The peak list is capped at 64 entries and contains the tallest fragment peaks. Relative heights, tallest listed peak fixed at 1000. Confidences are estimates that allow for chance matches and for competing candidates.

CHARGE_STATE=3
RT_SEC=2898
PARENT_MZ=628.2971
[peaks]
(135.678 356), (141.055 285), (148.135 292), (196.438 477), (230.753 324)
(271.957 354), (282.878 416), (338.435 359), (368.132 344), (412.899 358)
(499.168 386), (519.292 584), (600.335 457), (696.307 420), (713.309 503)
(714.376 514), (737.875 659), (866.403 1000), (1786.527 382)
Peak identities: y6+ 600.335, b6+ 696.307, y7+ 714.376
Sequence: GEMHQIPTM(+15.99)QNGPDLAK, probability 60%
Measured neutral mass: 1881.869 Da

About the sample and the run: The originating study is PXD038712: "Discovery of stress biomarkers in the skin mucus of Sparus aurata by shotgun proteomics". The sample was prepared from Sparus aurata. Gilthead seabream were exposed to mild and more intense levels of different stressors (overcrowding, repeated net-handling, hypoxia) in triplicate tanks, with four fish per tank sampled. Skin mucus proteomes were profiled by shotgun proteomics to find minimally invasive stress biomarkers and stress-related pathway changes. Sample details: material: skin mucus; treatment: hypoxia. Digestion was done with trypsin. The data come from Q Exactive.